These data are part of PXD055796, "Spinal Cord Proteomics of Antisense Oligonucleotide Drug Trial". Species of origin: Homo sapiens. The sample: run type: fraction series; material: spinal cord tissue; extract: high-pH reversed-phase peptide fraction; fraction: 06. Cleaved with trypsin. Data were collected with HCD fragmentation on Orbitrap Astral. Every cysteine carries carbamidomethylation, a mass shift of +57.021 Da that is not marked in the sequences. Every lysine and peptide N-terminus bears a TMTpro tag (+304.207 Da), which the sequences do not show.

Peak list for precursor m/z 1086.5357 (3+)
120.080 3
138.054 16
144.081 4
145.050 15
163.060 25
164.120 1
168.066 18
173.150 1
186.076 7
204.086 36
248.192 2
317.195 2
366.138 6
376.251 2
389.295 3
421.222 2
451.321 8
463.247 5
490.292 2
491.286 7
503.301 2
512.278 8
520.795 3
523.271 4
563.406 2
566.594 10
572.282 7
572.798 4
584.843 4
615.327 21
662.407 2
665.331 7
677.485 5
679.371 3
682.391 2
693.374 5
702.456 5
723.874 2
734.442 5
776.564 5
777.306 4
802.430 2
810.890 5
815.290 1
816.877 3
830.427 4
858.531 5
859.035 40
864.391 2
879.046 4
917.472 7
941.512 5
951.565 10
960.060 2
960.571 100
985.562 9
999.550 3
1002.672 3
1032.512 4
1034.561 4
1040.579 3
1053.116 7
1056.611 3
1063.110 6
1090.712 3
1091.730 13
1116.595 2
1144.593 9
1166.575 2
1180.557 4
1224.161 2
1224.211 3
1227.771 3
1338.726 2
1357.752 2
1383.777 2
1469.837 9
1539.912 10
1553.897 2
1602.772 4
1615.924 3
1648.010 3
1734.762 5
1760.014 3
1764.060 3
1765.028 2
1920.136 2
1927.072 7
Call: AN[+1540.5285]HSGAVVLLK
Match confidence: 90%
Theoretical neutral mass: 3256.5828 Da; Explained intensity: 46%; Cleavages seen: 6 of 10; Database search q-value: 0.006; Species: Homo sapiens; Measured neutral mass: 3256.585 Da; Order not fixed by the main ion series: S4-V7
Fragment ions:
HexNAc fragment 138.054
HexNAc-2H2O 168.066
HexNAc-H2O 186.076
HexNAc 204.086
HexHexNAc 366.138
b(1) 376.251
y(1) 451.321
b(2) 490.292
b(8)-NH3++ 512.278
b(8)++ 520.795
y(10)-H2O++ 662.407
y(3) 677.485
y(4) 776.564
Y0++ 859.035
b(7) 941.512
Y1++ 960.571
b(8) 1040.579
y(8) 1090.712
Y4++ 1224.161
y(9) 1227.771
Y1 1920.136